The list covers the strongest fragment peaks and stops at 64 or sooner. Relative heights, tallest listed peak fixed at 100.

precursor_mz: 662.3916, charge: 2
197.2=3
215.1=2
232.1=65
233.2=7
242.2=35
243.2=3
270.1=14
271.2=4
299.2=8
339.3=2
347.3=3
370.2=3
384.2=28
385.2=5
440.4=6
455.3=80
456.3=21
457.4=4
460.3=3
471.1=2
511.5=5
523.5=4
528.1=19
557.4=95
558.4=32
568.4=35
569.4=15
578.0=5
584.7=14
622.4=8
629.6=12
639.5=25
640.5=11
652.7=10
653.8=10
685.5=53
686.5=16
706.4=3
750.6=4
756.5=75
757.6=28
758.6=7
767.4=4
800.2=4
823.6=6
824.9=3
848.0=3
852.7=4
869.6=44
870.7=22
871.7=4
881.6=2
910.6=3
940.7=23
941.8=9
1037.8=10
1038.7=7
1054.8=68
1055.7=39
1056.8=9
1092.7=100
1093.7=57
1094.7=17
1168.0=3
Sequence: (cam)-VINALAKPIDGR (high)
Modified residues: carbamidomethylation on the N-terminus; Molecular formula: C58H102N18O17; Precursor mass error: +1.2 ppm; Backbone bonds with an ion: 10 of 11; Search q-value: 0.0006
Peak annotations: y2 +GR = 232.1 | y3 +D = 347.3 | y4 +I = 460.3 | y5 +P = 557.4 | y6 +K = 685.5 | y7 +A = 756.5 | y8 +L = 869.6 | y9 +A = 940.7 | y10 +N = 1054.8 | y10++ = 528.1 | y11++ +I = 584.7 | b2 +(cam)-VI = 270.1 | b3 +N = 384.2 | b4 +A = 455.3 | b5 +L = 568.4 | b6 +A = 639.5 | b7 +K = 767.4 | b10 +PID = 1092.7 | y2-NH3 = 215.1 | b6-NH3 = 622.4 | b7-NH3 = 750.6 | a2 = 242.2 | precursor-H2O++ = 653.8 | b3 isotope = 385.2 | b4 isotope = 456.3 | y5 isotope = 558.4 | b5 isotope = 569.4 | b6 isotope = 640.5 | y6 isotope = 686.5 | y7 isotope = 757.6 | y8 isotope = 870.7 | y9 isotope = 941.8 | y10 isotope = 1055.7 | b10 isotope = 1093.7

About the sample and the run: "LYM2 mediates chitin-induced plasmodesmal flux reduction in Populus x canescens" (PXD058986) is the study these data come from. Sample species: Populus tremula x Populus alba. The study asks whether poplar LYM2 paralogs and PcLYM2-2 splice variants are made as proteins and bind chitin. Leaf protein extracts of soil-grown grey poplar were enriched on chitin magnetic beads, and the pull-downs were separated by SDS-PAGE, digested in-gel and analysed by LC-MS/MS; there is no control group. Leaf extract chitin magnetic-bead pull-down, SDS-PAGE, excised gel region in-gel trypsin digest, C18 stage tip; nanoLC on Acclaim PepMap RSLC, Orbitrap Velos Pro, data-dependent top15 CID in ion trap (MaxQuant peak lists). Conditions of this sample: strain: INRA 717-1B4; material: leaf; extract: chitin bead affinity pull-down, SDS-PAGE gel slice in-gel tryptic digest. The digest was prepared with trypsin. MS/MS acquired on LTQ Orbitrap Velos. Fragments were measured at unit resolution, so match them within 0.5 m/z.